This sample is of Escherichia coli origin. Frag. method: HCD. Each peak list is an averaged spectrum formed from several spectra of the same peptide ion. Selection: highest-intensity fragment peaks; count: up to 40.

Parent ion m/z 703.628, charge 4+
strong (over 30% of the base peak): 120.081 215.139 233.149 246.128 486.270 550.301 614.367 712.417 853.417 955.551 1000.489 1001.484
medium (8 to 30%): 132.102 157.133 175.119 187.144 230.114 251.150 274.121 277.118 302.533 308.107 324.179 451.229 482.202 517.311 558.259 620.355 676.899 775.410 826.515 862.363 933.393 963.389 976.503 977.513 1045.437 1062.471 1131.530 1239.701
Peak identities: 486.270 y4, 246.128 a2, 614.367 y5, 712.417 y13 2+, 955.551 y8, 1239.701 y11, 676.899 y12 2+, 620.355 y11 2+, 274.121 b2, 933.393 b9, 862.363 b8, 826.515 y7, 230.114 internal SAA
Best match: C[+57.0215]IIDSSGEALSAALAIGNIELVKPNQK
Confidence: 90%
PTMs: carbamidomethylation on C1
Molecular formula: C121H207N33O41S
Monoisotopic mass: 2810.4848 Da
Matched intensity: 33%
Backbone bonds with an ion: 10 of 26
Order taken from the database: C1-I2, I3-E8, L10-L14, G17-I19, L21-V22, P24-K27